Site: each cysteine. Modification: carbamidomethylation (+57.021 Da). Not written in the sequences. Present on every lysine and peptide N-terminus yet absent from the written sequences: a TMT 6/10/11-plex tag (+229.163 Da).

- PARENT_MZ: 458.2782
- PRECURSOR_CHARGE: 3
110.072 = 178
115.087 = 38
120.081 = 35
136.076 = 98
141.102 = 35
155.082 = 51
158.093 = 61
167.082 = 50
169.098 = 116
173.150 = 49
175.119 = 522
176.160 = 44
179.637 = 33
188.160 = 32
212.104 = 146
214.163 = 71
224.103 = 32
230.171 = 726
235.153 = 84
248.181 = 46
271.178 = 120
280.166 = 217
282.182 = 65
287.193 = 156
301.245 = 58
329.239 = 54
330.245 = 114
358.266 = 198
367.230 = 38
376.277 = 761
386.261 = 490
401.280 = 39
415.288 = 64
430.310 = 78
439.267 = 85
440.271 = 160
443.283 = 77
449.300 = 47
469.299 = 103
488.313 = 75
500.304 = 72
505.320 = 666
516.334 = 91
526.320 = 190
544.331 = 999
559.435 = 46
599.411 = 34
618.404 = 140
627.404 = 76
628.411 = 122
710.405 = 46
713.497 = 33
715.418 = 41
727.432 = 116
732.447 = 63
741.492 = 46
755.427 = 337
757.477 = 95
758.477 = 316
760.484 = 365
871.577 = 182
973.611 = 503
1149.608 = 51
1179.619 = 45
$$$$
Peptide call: GVTGPNIEK
Conf.: confident
Other contenders: none found
Modified residues: only the fixed ones | Elemental formula: C55[13C]8H107N13[15N]2O18 | Precursor error: +0.0 ppm | Intensity explained: 52% | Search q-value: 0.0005 | Species: Homo sapiens | Measured neutral mass: 1371.813 Da | Stretches of unproven order: T3-G4
Annotation: 155.08: int. GP, 212.10: int. PN, 230.17: tag ion, 287.19: b1+, 358.27: a2+, 376.28: y1+, 386.26: b2+, 469.30: b3-H2O+, 505.32: y2+, 516.33: a4+, 526.32: b4-H2O+, 544.33: b4+, 618.40: y3+, 715.42: y4-NH3+, 727.43: a6+, 732.45: y4+, 755.43: b6+

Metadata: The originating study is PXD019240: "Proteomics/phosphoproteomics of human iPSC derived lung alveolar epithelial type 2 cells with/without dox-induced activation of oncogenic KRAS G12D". The sample was sourced from Homo sapiens. Human iPSC-derived alveolar epithelial type 2 cells (iAEC2s) engineered with a doxycycline-inducible oncogenic KRAS G12D cassette were used to model the earliest events of lung adenocarcinoma initiation. Dox-exposed and vehicle-exposed cells were compared by TMT-labelled deep proteomics and phosphoproteomics; all eight samples were pooled in one TMT set, so every run holds both conditions. Recorded for this sample: strain: iPSC line with NKX2-1 GFP and SFTPC tdTomato reporters; material: iPSC-derived alveolar epithelial type 2 cells; genotype: doxycycline-inducible KRAS G12D in AAVS1; extract: whole proteome; tmt mix: doxycycline vs vehicle. Cleaved with trypsin. Mass spectrometer: Q Exactive HF-X. Multiply charged fragments may be listed at their singly charged m/z, since the data were charge-deconvoluted.